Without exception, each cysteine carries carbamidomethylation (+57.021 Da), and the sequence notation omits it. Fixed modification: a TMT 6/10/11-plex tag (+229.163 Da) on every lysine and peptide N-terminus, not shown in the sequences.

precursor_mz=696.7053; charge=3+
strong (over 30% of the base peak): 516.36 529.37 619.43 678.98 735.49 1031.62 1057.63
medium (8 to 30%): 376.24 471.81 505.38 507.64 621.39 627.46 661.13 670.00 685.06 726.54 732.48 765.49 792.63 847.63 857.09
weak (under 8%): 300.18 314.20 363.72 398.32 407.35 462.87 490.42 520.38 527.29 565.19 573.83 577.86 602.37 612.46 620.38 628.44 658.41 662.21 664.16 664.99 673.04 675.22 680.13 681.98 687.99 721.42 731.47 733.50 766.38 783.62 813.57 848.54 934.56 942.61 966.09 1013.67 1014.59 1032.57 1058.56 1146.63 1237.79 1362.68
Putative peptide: LFHVSEDPSDLNEK, probability 99%
Modified residues: only the fixed ones
Elemental formula: C87[13C]8H148N20[15N]2O30
Calculated mass: 2087.0941 Da
Precursor mass error: -0.0 ppm
Intensity explained: 81%
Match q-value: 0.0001
Protein match: Glycogen debranching enzyme (AGL, P35573)
Species: Homo sapiens
Observed mass: 2087.094 Da
Interpreted peaks:
529.37	b7++
678.98	b10++
516.36	y7++
1031.62	y7
619.43	y3
1057.63	b7
735.49	b11++
792.63	b12++
732.48	y4
857.09	b13++
505.38	y2
627.46	b3
376.24	y1
726.54	b4
670.00	b10-H2O++
847.63	y5
621.39	b9++
471.81	b6++
407.35	b5++
490.42	b2
942.61	b6
520.38	b7-H2O++
1014.59	y7-NH3
934.56	y6
1058.56	b7 isotope
1146.63	y8
577.86	b8++
573.83	y8++
628.44	b3 isotope
1032.57	y7 isotope
681.98	y10++
848.54	y5 isotope
1362.68	y10
602.37	y3-NH3
620.38	y3 isotope
733.50	y4 isotope
731.47	y11++
813.57	b5

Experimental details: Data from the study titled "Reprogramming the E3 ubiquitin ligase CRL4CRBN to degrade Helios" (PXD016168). The sample material stems from Homo sapiens. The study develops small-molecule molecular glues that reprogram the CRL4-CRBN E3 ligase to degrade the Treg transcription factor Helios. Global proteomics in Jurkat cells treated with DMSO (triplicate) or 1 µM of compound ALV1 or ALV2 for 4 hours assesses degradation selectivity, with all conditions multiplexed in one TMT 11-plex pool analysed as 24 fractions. The sample: run type: fraction series; strain: Jurkat; material: cells; health: T-cell acute lymphoblastic leukemia cell line; time: 4 hours; tmt channels: vehicle (DMSO) x3, ALV1 1 µM, ALV2 1 µM; fraction: 14. Peptides were generated by digestion with trypsin. Instrument and fragmentation method: Orbitrap Fusion Lumos, CID. Low-resolution MS/MS; allow 0.5 m/z on fragment masses.